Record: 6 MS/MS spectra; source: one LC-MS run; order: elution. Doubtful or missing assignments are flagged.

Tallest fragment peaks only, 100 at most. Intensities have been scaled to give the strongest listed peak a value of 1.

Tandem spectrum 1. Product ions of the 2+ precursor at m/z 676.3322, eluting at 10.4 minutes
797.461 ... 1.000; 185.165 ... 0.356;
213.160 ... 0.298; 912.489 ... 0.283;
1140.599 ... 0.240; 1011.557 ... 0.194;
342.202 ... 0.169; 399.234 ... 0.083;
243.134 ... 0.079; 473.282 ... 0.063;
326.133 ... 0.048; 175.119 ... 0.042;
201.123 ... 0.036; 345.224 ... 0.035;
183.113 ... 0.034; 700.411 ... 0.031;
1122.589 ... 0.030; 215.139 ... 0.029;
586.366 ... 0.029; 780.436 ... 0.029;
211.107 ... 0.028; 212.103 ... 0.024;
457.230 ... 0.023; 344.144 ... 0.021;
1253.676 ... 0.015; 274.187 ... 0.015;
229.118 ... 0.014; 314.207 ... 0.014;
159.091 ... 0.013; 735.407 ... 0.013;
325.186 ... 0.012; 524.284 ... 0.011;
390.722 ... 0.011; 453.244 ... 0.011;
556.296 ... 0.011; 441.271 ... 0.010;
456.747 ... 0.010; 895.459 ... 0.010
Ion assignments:
735.407 → y7
586.366 → y6-H2O
159.091 → immonium W
Assignment: WDSEVMASTVVK
Probability correct: 60%
Other possibilities: something else (confidence 40%)

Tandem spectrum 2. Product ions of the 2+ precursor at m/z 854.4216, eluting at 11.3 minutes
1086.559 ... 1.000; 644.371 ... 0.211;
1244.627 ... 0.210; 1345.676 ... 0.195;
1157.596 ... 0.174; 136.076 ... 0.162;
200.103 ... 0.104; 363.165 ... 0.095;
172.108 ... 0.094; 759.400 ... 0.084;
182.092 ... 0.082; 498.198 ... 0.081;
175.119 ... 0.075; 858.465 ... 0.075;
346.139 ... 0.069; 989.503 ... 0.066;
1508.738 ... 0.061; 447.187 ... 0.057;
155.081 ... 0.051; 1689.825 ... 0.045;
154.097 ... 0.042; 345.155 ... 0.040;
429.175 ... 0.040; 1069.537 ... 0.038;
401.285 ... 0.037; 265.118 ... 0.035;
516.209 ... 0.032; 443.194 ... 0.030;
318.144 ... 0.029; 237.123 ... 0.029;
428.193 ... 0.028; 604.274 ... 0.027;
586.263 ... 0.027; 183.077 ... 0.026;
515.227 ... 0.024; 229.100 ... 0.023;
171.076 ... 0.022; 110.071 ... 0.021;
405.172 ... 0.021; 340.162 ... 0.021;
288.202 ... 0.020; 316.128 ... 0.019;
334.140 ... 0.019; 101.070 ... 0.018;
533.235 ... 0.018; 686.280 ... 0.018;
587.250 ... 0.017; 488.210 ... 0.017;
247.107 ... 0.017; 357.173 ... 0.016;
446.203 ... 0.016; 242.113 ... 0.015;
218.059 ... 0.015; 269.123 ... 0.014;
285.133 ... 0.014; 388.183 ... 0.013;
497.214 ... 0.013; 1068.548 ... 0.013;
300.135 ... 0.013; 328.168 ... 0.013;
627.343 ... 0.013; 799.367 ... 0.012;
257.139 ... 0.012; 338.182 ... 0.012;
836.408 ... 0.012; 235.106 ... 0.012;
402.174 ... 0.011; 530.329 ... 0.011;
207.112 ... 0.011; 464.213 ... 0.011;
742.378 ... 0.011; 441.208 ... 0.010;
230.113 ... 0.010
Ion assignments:
175.119 → y1
288.202 → y2
401.285 → y3
530.329 → y4
644.371 → y5
759.400 → y6
858.465 → y7
989.503 → y8
1086.559 → y9
1157.596 → y10
1244.627 → y11
1345.676 → y12
1508.738 → y13
200.103 → b2
363.165 → b3
464.213 → b4
627.343 → y5-NH3
742.378 → y6-NH3
1068.548 → y9-H2O
1069.537 → y9-NH3
182.092 → b2-H2O
183.077 → b2-NH3
345.155 → b3-H2O
346.139 → b3-NH3
446.203 → b4-H2O
447.187 → b4-NH3
533.235 → b5-H2O
604.274 → b6-H2O
101.070 → a1
172.108 → a2
207.112 → internal AY-CO
229.100 → internal PM
235.106 → internal AY
237.123 → internal YT-CO
247.107 → internal YT-H2O
265.118 → internal YT
300.135 → internal APM
328.168 → internal PMV
357.173 → internal NEL
443.194 → internal PMVD
686.280 → internal PMVDNE
136.076 → immonium Y
Assignment: QAYTSAPMVDNELLR
Probability correct: 99%
Other possibilities: -
Calculated mass: 1706.8298 Da
Order not shown by the fragments: Q1-A2

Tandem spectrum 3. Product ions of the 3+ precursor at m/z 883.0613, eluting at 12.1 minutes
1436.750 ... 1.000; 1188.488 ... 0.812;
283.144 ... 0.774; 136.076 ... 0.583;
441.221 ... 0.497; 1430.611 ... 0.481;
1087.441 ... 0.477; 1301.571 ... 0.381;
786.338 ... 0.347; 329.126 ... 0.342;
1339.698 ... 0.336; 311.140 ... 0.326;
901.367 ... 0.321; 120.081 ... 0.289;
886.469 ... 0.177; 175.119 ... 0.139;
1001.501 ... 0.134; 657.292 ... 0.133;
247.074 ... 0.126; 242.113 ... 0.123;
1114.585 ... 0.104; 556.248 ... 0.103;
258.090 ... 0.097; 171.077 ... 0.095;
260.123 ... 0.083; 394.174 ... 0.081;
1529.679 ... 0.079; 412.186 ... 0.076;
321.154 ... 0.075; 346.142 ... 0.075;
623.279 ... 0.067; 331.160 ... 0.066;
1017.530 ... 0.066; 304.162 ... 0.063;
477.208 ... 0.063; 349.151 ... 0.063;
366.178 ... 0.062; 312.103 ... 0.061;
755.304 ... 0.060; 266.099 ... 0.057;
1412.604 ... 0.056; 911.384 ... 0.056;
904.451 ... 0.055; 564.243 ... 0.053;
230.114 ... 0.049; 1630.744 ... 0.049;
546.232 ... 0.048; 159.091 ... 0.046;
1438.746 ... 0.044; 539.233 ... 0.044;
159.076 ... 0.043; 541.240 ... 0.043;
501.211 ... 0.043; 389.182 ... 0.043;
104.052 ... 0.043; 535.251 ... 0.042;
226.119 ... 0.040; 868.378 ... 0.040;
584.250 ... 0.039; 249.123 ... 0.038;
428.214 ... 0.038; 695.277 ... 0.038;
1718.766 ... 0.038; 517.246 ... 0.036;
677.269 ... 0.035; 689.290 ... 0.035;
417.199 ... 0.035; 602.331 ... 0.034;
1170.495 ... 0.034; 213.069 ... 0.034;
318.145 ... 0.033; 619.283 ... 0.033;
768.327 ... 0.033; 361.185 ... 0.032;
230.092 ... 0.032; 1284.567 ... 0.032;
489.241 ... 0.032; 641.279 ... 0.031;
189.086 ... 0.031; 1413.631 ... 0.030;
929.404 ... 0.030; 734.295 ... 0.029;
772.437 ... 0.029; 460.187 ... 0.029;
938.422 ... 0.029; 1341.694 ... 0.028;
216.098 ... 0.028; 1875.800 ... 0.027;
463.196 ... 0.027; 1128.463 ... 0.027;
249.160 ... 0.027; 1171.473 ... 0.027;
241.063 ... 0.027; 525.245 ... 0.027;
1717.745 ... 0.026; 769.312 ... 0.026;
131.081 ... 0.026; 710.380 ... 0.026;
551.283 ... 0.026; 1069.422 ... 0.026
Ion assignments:
175.119 → y1
304.162 → y2
441.221 → y3
556.248 → y4
657.292 → y5
786.338 → y6
901.367 → y7
1087.441 → y8
1188.488 → y9
1301.571 → y10
1430.611 → y11
1529.679 → y12
1630.744 → y13
1717.745 → y14
1875.800 → y16
938.422 → y16^2
311.140 → b2
412.186 → b3
768.327 → y6-H2O
769.312 → y6-NH3
1069.422 → y8-H2O
1170.495 → y9-H2O
1171.473 → y9-NH3
1284.567 → y10-NH3
1412.604 → y11-H2O
929.404 → y16-H2O^2
394.174 → b3-H2O
623.279 → b6-H2O
283.144 → a2
131.081 → internal SA-CO
159.076 → internal SA
171.077 → internal TS-H2O
189.086 → internal TS
230.114 → internal SAA
242.113 → internal TSA-H2O
249.123 → internal FT
260.123 → internal TSA
331.160 → internal TSAA
417.199 → internal STVE
104.052 → immonium M
120.081 → immonium F
136.076 → immonium Y
159.091 → immonium W
Assignment: YFTSAAMGTSTVEITWDETDHER
Probability correct: 99%
Other possibilities: -
Calculated mass: 2646.1544 Da
Order not shown by the fragments: Y1-F2, S4-M7, G8-T9

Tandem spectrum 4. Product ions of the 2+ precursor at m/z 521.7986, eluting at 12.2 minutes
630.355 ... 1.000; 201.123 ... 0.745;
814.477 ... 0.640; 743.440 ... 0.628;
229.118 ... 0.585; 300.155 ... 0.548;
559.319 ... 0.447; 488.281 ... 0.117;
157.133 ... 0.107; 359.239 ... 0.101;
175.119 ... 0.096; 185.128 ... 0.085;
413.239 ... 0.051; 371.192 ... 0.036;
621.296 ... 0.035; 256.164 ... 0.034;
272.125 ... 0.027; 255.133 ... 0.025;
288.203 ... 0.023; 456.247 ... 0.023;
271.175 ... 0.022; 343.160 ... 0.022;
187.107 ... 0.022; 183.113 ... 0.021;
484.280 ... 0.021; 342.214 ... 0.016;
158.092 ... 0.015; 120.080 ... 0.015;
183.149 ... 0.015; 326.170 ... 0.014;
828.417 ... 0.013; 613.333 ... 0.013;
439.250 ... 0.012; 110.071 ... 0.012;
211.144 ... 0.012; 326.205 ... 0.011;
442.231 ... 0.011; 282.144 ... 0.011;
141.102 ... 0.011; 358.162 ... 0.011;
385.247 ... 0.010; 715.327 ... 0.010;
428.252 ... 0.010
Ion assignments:
175.119 → y1
288.203 → y2
359.239 → y3
488.281 → y4
559.319 → y5
630.355 → y6
743.440 → y7
814.477 → y8
229.118 → b2
300.155 → b3
413.239 → b4
484.280 → b5
158.092 → y1-NH3
271.175 → y2-NH3
342.214 → y3-NH3
613.333 → y6-NH3
282.144 → b3-H2O
201.123 → a2
385.247 → a4
157.133 → internal LA-CO
185.128 → internal LA
256.164 → internal ALA
272.125 → internal AAE
343.160 → internal AAEA
Assignment: DLALAAEALR
Probability correct: 99%
Other possibilities: -
Calculated mass: 1041.5819 Da
Order not shown by the fragments: D1-L2

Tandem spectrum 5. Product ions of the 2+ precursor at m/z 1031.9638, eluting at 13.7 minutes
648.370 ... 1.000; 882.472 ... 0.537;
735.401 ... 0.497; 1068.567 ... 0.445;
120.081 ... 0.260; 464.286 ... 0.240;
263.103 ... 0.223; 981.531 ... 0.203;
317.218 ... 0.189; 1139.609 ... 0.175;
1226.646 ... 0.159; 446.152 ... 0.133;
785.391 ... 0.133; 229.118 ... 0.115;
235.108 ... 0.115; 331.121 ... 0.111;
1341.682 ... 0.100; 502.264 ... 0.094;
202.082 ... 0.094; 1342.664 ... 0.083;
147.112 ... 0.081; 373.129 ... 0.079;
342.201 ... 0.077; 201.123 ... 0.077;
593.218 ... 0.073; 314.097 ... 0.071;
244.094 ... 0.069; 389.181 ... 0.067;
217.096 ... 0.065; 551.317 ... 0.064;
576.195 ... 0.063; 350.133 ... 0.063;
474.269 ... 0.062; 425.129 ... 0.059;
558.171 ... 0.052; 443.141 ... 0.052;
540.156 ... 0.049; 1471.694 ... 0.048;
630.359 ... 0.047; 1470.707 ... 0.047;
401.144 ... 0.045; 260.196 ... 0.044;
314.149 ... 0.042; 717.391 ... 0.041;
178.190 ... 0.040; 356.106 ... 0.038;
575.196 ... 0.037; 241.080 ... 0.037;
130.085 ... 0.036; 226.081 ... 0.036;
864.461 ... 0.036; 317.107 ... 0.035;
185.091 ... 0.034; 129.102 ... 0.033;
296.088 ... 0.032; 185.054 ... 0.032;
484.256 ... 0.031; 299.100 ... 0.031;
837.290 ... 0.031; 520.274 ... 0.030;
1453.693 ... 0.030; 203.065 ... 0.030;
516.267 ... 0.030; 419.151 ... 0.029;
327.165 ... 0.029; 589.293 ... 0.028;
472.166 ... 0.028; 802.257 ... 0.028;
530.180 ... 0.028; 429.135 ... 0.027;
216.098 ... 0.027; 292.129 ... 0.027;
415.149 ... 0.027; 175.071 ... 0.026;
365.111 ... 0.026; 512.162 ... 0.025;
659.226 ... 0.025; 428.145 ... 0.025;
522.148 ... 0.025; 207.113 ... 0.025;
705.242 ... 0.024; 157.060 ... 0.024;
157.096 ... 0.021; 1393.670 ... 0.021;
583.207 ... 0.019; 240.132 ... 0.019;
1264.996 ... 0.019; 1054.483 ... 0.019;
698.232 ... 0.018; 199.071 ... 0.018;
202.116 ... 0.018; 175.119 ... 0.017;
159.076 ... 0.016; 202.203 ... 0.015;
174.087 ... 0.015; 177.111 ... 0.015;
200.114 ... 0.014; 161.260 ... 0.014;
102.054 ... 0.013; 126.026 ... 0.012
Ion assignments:
147.112 → y1
260.196 → y2
317.218 → y3
464.286 → y4
551.317 → y5
648.370 → y6
735.401 → y7
882.472 → y8
981.531 → y9
1068.567 → y10
1139.609 → y11
1226.646 → y12
1470.707 → y14
263.103 → b2
350.133 → b3
593.218 → b5
837.290 → b7
129.102 → y1-H2O
130.085 → y1-NH3
630.359 → y6-H2O
717.391 → y7-H2O
864.461 → y8-H2O
1453.693 → y14-NH3
576.195 → b5-NH3
705.242 → b6-NH3
235.108 → a2
157.096 → internal SP-CO
159.076 → internal SA
174.087 → internal SN-CO
175.071 → internal DS-CO
185.054 → internal DS-H2O
185.091 → internal SP
202.082 → internal SN
203.065 → internal DS
216.098 → internal NE-CO
226.081 → internal NE-H2O
244.094 → internal NE
292.129 → internal SFG
299.100 → internal DSN-H2O
317.107 → internal DSN
331.121 → internal SNE
389.181 → internal PSFG
446.152 → internal DSNE
502.264 → internal PSFGL
102.054 → immonium E
120.081 → immonium F
Assignment: FDSNEEDSASVFSPSFGLK
Probability correct: 99%
Other possibilities: -
Calculated mass: 2061.9167 Da
Order not shown by the fragments: F1-D2, N4-E5, E6-D7

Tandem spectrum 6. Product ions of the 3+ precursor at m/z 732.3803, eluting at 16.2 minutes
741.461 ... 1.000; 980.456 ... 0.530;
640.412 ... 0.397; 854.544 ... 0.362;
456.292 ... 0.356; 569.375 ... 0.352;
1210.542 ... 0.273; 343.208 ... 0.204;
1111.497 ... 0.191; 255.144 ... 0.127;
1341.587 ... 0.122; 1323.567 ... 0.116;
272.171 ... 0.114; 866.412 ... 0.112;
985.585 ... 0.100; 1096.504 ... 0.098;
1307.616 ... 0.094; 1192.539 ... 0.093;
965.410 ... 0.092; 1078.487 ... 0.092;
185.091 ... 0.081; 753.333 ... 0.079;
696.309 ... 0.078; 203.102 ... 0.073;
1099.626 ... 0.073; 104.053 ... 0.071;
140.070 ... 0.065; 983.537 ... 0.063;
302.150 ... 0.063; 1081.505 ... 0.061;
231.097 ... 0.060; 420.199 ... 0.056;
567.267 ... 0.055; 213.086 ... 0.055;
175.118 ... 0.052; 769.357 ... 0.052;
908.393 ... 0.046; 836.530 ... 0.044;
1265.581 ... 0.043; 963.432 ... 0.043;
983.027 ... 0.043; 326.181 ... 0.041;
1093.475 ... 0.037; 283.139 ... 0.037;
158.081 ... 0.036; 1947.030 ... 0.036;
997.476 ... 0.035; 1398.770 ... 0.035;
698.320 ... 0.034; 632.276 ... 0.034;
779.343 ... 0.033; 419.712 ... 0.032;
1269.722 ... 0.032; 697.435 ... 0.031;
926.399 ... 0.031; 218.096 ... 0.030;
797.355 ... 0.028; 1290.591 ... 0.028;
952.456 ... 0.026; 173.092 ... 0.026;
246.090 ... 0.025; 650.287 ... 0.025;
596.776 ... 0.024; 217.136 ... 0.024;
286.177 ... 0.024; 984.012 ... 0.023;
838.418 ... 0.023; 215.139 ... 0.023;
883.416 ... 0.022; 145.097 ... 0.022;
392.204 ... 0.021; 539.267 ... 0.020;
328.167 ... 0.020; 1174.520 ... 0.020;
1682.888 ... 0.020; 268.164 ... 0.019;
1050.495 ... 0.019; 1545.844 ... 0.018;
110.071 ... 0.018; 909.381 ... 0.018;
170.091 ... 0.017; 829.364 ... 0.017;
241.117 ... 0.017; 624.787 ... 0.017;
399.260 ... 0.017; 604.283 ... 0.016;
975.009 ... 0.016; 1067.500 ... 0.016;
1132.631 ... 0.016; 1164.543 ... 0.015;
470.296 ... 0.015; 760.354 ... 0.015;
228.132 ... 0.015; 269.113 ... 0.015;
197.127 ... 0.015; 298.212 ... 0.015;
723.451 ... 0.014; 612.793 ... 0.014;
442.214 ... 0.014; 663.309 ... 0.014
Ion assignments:
175.118 → y1
272.171 → y2
343.208 → y3
456.292 → y4
569.375 → y5
640.412 → y6
741.461 → y7
854.544 → y8
985.585 → y9
1099.626 → y10
1269.722 → y12
1398.770 → y13
1545.844 → y14
1682.888 → y15
983.027 → y18^2
231.097 → b2
650.287 → b6
797.355 → b7
926.399 → b8
1096.504 → b10
1210.542 → b11
1341.587 → b12
255.144 → y2-NH3
326.181 → y3-NH3
723.451 → y7-H2O
836.530 → y8-H2O
1947.030 → y18-H2O
213.086 → b2-H2O
632.276 → b6-H2O
779.343 → b7-H2O
908.393 → b8-H2O
965.410 → b9-H2O
1078.487 → b10-H2O
1192.539 → b11-H2O
596.776 → b11-H2O^2
1323.567 → b12-H2O
769.357 → b14-H2O^2
203.102 → a2
145.097 → internal TA-CO
173.092 → internal TA
197.127 → internal LT-H2O
215.139 → internal LT
218.096 → internal NM-CO
228.132 → internal LN
246.090 → internal NM
268.164 → internal LTA-H2O
283.139 → internal PGQ
286.177 → internal LTA
298.212 → internal ALL
399.260 → internal LTAL
420.199 → internal PGQH
567.267 → internal PGQHF
696.309 → internal PGQHFE
104.053 → immonium M
110.071 → immonium H
983.537 → y18^2 M+1
Assignment: ETPGQHFEGLNMLTALLAPR
Probability correct: 99%
Other possibilities: -
Calculated mass: 2194.1205 Da
Order not shown by the fragments: E1-T2, P3-Q5, G9-L10

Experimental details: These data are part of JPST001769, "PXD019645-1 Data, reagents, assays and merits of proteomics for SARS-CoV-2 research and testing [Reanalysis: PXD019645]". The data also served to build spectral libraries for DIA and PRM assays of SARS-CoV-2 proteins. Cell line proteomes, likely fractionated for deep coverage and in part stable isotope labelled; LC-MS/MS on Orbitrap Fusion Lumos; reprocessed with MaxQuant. Digest: trypsin. Run on Orbitrap Fusion Lumos.